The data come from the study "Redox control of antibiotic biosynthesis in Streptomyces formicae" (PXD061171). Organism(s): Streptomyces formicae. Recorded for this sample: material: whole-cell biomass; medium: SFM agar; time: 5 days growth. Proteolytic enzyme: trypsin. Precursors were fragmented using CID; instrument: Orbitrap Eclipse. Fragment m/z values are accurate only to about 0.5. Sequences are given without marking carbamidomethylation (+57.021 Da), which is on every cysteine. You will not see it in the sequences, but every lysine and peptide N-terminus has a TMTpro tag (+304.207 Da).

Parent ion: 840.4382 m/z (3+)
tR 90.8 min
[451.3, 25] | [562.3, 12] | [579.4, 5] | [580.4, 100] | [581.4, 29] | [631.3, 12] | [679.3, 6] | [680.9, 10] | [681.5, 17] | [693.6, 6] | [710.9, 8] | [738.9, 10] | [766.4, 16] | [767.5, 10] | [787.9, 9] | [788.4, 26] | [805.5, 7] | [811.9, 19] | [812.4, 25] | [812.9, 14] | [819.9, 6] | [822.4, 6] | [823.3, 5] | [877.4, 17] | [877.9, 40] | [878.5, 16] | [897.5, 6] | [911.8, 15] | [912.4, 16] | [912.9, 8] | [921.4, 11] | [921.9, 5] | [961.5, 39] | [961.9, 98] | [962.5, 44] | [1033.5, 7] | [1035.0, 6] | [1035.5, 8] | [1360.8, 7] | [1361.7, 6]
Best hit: VCEPGSVEVVDFMSVEK (99%)
Modified residues: only the fixed ones | Formula: C98[13C]14H181N21[15N]4O35S2 | Calculated monoisotopic mass: 2518.2944 Da | Precursor mass error: -0.7 ppm | Intensity explained: 55% | Bond coverage: 9 of 16 | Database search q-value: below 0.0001 | Order taken from the database: V1-E3, P4-V7, E8-V9, D11-F12
Fragment ions: y2 (580.4), b15-H2O++ (961.9), y2 13C (581.4), b12++ (812.4), y1 (451.3), b13++ (877.4), y4 (766.4), y2-H2O (562.3), b9++ (631.3), b14++ (921.4), b10++ (680.9), y4 13C (767.5), b16++ (1035.5), b10 (1360.8), b7 (1033.5), b3 (693.6), b10 13C (1361.7), y5 (897.5)